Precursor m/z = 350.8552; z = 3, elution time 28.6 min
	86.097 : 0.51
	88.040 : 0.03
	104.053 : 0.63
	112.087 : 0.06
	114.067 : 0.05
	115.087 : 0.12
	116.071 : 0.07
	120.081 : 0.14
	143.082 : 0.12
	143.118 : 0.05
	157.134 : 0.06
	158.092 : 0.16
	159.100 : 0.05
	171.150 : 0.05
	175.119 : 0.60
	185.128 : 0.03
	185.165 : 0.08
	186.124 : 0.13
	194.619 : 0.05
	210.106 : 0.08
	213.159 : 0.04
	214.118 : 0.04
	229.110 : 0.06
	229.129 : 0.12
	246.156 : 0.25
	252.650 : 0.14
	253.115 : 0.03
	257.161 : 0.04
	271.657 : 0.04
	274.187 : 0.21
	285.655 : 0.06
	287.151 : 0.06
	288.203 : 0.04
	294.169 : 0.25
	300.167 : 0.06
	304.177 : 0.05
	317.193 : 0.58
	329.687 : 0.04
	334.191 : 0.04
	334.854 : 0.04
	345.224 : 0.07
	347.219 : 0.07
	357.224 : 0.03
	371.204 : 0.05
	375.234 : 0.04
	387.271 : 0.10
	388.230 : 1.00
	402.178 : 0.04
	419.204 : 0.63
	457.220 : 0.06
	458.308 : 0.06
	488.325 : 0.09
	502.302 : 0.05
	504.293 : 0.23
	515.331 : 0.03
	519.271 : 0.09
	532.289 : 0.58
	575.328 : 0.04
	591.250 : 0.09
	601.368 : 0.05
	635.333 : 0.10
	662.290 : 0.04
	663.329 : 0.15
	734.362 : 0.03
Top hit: FRDLMAAAR
Conf.: very strong
Mods: none
Calculated monoisotopic mass: 1049.5440 Da
Cleavages seen: 7 of 8
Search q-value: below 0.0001
Protein: Carbamoyl phosphate synthase small chain (carA, Q0RF80)
Protein positions: 412-420
Measured neutral mass: 1049.544 Da
Order not shown by the fragments: F1-R2
Matched peaks:
	86.097 : 0.51 = imm L/I
	88.040 : 0.03 = imm D
	104.053 : 0.63 = imm M
	112.087 : 0.06 = imm R-NH3
	114.067 : 0.05 = ?
	115.087 : 0.12 = int. AA-CO
	116.071 : 0.07 = ?
	120.081 : 0.14 = imm F
	143.082 : 0.12 = int. AA
	143.118 : 0.05 = ?
	157.134 : 0.06 = ?
	158.092 : 0.16 = y1-NH3
	159.100 : 0.05 = y3 2+
	171.150 : 0.05 = ?
	175.119 : 0.60 = y1
	185.128 : 0.03 = ?
	185.165 : 0.08 = ?
	186.124 : 0.13 = ?
	194.619 : 0.05 = y4 2+
	210.106 : 0.08 = b3 2+
	213.159 : 0.04 = ?
	214.118 : 0.04 = int. AAA
	229.110 : 0.06 = ?
	229.129 : 0.12 = y2-NH3
	246.156 : 0.25 = y2
	252.650 : 0.14 = ?
	253.115 : 0.03 = ?
	257.161 : 0.04 = ?
	271.657 : 0.04 = ?
	274.187 : 0.21 = ?
	285.655 : 0.06 = ?
	287.151 : 0.06 = b2-NH3
	288.203 : 0.04 = ?
	294.169 : 0.25 = ?
	300.167 : 0.06 = y3-NH3
	304.177 : 0.05 = b2
	317.193 : 0.58 = y3
	329.687 : 0.04 = ?
	334.191 : 0.04 = ?
	334.854 : 0.04 = ?
	345.224 : 0.07 = ?
	347.219 : 0.07 = ?
	357.224 : 0.03 = ?
	371.204 : 0.05 = y4-NH3
	375.234 : 0.04 = ?
	387.271 : 0.10 = ?
	388.230 : 1.00 = y4
	402.178 : 0.04 = b3-NH3
	419.204 : 0.63 = b3
	457.220 : 0.06 = ?
	458.308 : 0.06 = ?
	488.325 : 0.09 = ?
	502.302 : 0.05 = ?
	504.293 : 0.23 = a4
	515.331 : 0.03 = ?
	519.271 : 0.09 = y5
	532.289 : 0.58 = b4
	575.328 : 0.04 = ?
	591.250 : 0.09 = ?
	601.368 : 0.05 = ?
	635.333 : 0.10 = a5
	662.290 : 0.04 = ?
	663.329 : 0.15 = b5
	734.362 : 0.03 = b6

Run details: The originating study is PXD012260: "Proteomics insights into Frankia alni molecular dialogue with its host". The sample comes from Frankia alni ACN14a. Recorded for this sample: strain: ACN14a. Protease for the digest: trypsin. The instrument was Q Exactive.